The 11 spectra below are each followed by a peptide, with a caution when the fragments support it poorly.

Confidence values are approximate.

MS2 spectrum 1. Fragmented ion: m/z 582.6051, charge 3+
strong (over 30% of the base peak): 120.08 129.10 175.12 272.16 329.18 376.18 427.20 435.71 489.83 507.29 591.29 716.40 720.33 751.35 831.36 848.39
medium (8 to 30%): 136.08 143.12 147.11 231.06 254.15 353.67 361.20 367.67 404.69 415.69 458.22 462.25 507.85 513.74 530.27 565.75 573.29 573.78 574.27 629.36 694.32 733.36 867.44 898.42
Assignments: y5 720.33; y6 848.39; imm(F) 120.08; y6-NH3 831.36; internal AKE 329.18; y4 591.29; b7++ 376.18; b7 751.35; y1 175.12; y3 462.25; b7-NH3++ 367.67; y4-NH3 574.27; b8 898.42; y6-H2O++ 415.69; b6 694.32; b9++ 513.74; y2 361.20
Interpretation: (cam)-HAKEGNGFQEETWR, less likely, 35%; or HAK(cam)EGNGFQEETWR, less likely, 15%; or H(cam)AKEGNGFQEETWR, less likely, 15%; or HAKE(cam)GNGFQEETWR, less likely, 5%
Too few site-determining ions to place the modification firmly.
Precursor neutral mass: 1744.793 Da

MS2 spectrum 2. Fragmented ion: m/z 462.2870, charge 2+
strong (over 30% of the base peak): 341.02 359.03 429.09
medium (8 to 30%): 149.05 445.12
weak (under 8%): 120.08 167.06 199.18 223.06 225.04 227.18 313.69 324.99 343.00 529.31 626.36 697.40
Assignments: no assignments
Interpretation: unassigned
Precursor neutral mass: 922.559 Da

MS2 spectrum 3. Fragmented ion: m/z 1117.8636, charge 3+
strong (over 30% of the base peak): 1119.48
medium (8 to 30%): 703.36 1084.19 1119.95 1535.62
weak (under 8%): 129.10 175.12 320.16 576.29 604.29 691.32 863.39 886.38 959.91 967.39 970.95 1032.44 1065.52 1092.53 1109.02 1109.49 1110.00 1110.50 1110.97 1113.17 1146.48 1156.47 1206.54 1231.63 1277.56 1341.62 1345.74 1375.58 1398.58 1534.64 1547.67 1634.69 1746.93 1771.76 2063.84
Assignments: no assignments
Interpretation: unknown
Precursor neutral mass: 3350.569 Da

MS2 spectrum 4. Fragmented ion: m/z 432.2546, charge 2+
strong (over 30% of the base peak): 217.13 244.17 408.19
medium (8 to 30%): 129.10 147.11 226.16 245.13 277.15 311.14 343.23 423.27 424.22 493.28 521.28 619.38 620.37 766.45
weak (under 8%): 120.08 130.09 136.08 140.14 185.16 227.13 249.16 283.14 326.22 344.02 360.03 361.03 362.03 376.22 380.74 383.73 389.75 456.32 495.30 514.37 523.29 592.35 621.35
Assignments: y2 244.17; a2 217.13; b3 408.19; b2 245.13; b4 521.28; y5 619.38; y6 766.45; internal FYL 424.22; y1-H2O 129.10; y2-H2O 226.16; y1 147.11; internal FY 311.14; a4 493.28; internal YL 277.15; y3 343.23; imm(F) 120.08; y4 456.32; y1-NH3 130.09; internal FYLV 523.29; imm(Y) 136.08; internal FY-CO 283.14; internal YL-CO 249.16; internal YLV 376.22; y6++ 383.73
Interpretation: PFYLVPK, almost certain, 99%
PTMs: none; Share of listed intensity explained: 88%; Precursor neutral mass: 862.495 Da

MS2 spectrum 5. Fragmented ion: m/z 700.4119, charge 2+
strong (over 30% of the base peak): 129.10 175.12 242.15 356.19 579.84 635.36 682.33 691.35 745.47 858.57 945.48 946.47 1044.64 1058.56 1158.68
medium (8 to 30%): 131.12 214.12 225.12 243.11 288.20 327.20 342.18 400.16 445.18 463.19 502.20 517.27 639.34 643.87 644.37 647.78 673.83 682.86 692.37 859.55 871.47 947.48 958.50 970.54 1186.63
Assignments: y6 745.47; y9 1158.68; y1-H2O 129.10; b2 242.15; b3 356.19; y8 1044.64; y10-NH3++ 635.36; y9++ 579.84; y10++ iso1 644.37; b2-NH3 225.12; y10++ 643.87
Interpretation: IQNWLSAK(cam)VRK, more likely than not, 70%
Precursor neutral mass: 1398.809 Da

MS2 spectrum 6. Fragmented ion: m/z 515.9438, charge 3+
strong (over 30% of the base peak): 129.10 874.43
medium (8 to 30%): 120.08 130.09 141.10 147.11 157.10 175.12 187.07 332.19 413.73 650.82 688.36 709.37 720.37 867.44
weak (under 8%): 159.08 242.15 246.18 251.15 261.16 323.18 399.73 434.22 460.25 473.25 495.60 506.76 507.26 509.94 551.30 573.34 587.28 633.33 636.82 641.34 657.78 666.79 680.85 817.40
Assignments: y1-H2O 129.10; y6 720.37; y1 147.11; imm(F) 120.08; y1-NH3 130.09; y7 867.44; b6++ 413.73; b10++ 650.82; y11++ 709.37; y5 633.33; y2 246.18; b4 551.30; p-H2O+++ 509.94; y11+++ 473.25; b2 323.18; y7++ 434.22
Interpretation: KH(cam)LDKFSSYHVK, more likely than not, 70%
Precursor neutral mass: 1544.810 Da

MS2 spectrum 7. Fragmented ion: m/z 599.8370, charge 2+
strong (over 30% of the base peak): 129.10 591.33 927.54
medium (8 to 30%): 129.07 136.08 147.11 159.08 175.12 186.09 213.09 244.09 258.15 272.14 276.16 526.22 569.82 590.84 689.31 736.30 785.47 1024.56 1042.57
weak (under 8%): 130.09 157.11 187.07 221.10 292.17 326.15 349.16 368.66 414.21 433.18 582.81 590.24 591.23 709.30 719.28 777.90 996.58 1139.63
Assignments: p-NH3++ 591.33; y9 927.54; internal GA 129.07; y1 175.12; b2 272.14; y7 785.47; p-H2O++ 590.84; b10 1024.56; y10 1042.57; internal AS 159.08; internal DA 187.07; b4 414.21; b3-NH3 326.15; y1-H2O 157.11
Interpretation: RDAAPGASK(cam)LR, less likely, 35%
Precursor neutral mass: 1197.659 Da

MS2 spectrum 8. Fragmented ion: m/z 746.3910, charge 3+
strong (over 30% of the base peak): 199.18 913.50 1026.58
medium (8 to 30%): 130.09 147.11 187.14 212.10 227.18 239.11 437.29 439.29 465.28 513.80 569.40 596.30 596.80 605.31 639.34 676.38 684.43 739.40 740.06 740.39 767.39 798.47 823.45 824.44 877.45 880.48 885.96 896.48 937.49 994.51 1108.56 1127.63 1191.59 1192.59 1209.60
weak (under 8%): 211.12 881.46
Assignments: no assignments
Interpretation: no peptide assigned
Precursor neutral mass: 2236.151 Da

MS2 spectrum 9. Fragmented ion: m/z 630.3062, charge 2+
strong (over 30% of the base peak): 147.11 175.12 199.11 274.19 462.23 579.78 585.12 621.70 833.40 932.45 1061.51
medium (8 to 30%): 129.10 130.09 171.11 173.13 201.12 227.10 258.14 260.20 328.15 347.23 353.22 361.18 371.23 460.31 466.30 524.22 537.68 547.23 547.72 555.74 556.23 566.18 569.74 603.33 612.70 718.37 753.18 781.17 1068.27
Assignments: y10++ 579.78; y8 932.45; y7 833.40; b2 199.11; y9 1061.51; y1 147.11; y1-H2O 129.10; a2 171.11; b3 328.15; internal PEVDD 556.23; y3-H2O 371.23; y6 718.37; y1-NH3 130.09; y5 603.33; y2-H2O 258.14
Interpretation: TPEVDDE(me)ALEK, more likely than not, 75%; or TPEVDDEALE(me)K, less likely, 5%
Too few site-determining ions to place the modification firmly.
Precursor neutral mass: 1258.598 Da

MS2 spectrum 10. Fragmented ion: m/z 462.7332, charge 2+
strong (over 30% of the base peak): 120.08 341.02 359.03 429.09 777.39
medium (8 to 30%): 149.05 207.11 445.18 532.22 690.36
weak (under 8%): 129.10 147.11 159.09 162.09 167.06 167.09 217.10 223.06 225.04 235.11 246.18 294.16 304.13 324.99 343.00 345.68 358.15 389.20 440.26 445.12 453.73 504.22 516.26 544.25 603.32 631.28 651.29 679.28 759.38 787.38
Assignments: imm(F) 120.08; y6 777.39; y5 690.36; a2 207.11; internal SSYH(cam) 532.22; internal SYH(cam) 445.18; y3 440.26; y6++ 389.20; y4 603.32; internal SYH(cam)V 544.25; b2 235.11; y6-H2O 759.38; y1-H2O 129.10; internal H(cam)V 294.16; b3-H2O 304.13; y1 147.11; b2-H2O 217.10; b5 679.28; y5++ 345.68; a5 651.29; y2 246.18; p-H2O++ 453.73; internal YH(cam) 358.15
Interpretation: FSSYH(cam)VK, highly likely, 90%
PTMs: carbamidomethylation on H5; Share of listed intensity explained: 53%; Precursor neutral mass: 923.452 Da

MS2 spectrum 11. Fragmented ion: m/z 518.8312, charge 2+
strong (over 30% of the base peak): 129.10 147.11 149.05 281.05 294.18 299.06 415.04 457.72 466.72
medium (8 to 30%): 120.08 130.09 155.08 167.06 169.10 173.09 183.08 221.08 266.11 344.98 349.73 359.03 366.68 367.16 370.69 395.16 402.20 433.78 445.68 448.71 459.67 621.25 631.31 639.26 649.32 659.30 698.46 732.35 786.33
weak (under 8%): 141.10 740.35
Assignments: y1-H2O 129.10; y1 147.11; y1-NH3 130.09; y6 698.46; y6++ 349.73; y8++ 433.78
Interpretation: VAPAPAVVK(cam)K, less likely, 35%
Precursor neutral mass: 1035.648 Da

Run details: Taxonomy: Homo sapiens. Experimental condition: strain: HEK293A; material: cell lysate immunoprecipitate; extract: S-protein agarose pull-down, SDS-PAGE gel slices, trypsin digest. Protease used: trypsin. Fragmentation by HCD; spectra measured on LTQ Orbitrap Elite.